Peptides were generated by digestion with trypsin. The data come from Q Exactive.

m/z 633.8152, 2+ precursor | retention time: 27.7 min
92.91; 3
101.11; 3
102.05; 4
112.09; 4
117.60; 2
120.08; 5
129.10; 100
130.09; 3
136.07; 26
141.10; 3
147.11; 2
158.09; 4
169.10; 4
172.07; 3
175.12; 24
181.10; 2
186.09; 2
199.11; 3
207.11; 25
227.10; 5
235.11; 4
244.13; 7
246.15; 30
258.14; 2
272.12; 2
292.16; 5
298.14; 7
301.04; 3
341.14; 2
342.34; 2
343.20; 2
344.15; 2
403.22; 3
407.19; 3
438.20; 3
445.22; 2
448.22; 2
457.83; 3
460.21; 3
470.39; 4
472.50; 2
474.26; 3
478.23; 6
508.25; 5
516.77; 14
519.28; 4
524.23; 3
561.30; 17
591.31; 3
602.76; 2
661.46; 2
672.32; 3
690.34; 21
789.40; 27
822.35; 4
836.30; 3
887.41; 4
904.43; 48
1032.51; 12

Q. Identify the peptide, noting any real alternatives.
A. AYKDVESAVER (confident)

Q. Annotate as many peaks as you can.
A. {"y1+": 175.12, "y3+": 403.22, "y4+": 474.26, "y5+": 561.30, "y6+": 690.34, "y7+": 789.40, "y8+": 904.43, "y9++": 516.77, "b2+": 235.11, "b4+": 478.23, "y1-NH3+": 158.09, "y6-H2O+": 672.32, "y8-NH3+": 887.41, "y9-NH3++": 508.25, "b4-H2O+": 460.21, "a2+": 207.11, "int KD": 244.13, "int SAV": 258.14, "int YK": 292.16, "int KDV": 343.20, "int YKD": 407.19, "immonium K": 101.11, "immonium E": 102.05, "immonium R-NH3": 112.09, "immonium Y": 136.07}

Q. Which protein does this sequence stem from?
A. Uncharacterized protein (NITMOv2_0683, A0A0K2G8D9), residues 8 to 18.

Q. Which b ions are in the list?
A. b2 and b4.